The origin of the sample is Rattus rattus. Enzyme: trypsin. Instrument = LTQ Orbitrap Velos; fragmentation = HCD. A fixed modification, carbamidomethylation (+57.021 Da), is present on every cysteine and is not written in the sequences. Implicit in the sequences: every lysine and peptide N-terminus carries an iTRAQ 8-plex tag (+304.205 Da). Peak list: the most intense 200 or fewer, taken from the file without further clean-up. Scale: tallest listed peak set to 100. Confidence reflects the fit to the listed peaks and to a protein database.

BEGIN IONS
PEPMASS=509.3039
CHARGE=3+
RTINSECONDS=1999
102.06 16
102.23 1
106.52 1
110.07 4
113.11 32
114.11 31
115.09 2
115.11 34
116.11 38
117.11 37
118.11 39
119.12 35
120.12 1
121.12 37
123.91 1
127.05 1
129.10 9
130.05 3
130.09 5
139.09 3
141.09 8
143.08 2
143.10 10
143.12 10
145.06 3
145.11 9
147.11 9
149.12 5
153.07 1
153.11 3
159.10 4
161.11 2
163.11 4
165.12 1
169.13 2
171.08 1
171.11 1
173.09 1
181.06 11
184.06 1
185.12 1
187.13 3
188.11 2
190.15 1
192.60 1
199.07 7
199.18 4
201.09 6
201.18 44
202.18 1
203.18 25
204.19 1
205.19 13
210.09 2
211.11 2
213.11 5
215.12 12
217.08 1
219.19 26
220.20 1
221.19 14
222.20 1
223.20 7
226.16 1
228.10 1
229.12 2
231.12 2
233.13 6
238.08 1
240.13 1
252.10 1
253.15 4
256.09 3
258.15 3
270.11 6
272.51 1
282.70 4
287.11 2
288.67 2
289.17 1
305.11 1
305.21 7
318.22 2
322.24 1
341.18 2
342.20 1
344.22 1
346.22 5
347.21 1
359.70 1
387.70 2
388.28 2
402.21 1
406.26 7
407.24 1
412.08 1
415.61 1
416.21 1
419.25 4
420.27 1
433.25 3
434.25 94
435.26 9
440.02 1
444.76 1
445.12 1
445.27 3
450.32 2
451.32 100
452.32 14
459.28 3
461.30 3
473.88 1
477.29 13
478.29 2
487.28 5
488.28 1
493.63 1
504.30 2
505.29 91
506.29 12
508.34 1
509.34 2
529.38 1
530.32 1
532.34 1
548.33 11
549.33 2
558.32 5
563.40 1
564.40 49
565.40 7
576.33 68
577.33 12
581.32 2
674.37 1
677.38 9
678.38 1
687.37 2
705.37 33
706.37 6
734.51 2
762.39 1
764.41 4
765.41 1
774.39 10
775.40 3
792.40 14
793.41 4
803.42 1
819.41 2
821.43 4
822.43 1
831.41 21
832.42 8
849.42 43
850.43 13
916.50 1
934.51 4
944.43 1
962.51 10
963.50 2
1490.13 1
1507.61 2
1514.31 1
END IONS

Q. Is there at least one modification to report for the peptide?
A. No modifications to list.

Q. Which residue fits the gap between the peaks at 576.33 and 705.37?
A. Peak-to-peak difference 129.04; matches glutamate (E), residue mass 129.04.

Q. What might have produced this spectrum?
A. EAAESGIIK
P(correct): 0.99

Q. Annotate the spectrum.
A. y1 451.32, y1++ 226.16, y2 564.40, y2++ 282.70, y4 734.51, b1 434.25, b2 505.29, b3 576.33, b4 705.37, b5 792.40, b6 849.42, b7 962.51, b2-H2O 487.28, b3-H2O 558.32, b5-H2O 774.39, b6-H2O 831.41, a1 406.26, a2 477.29, a3 548.33, a4 677.38, a5 764.41, a6 821.43, a7 934.51, int(AA-CO) 115.09, int(SG-H2O) 127.05, int(AA) 143.08, int(GI-CO) 143.12, int(SG) 145.06, int(GI) 171.11, int(AE-CO) 173.09, int(ES-H2O) 199.07, int(AE) 201.09, int(ES) 217.08, int(SGI-H2O) 240.13, int(SGI) 258.15, Imm-E 102.06, tag ion 305.21, reporter 113.11, reporter 114.11, reporter 115.11, reporter 116.11, reporter 117.11, reporter 118.11, reporter 119.12, reporter 120.12, reporter 121.12, b1 isotope 435.26, y1 isotope 452.32, a2 isotope 478.29, b2-H2O isotope 488.28, b2 isotope 506.29, a3 isotope 549.33, y2 isotope 565.40, b3 isotope 577.33, a4 isotope 678.38, b4 isotope 706.37, a5 isotope 765.41, b5-H2O isotope 775.40, b5 isotope 793.41, a6 isotope 822.43, b6-H2O isotope 832.42, b6 isotope 850.43, b7 isotope 963.50

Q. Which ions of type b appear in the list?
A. b1, b2, b3, b4, b5, b6 and b7.

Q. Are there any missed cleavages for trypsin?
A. No, none.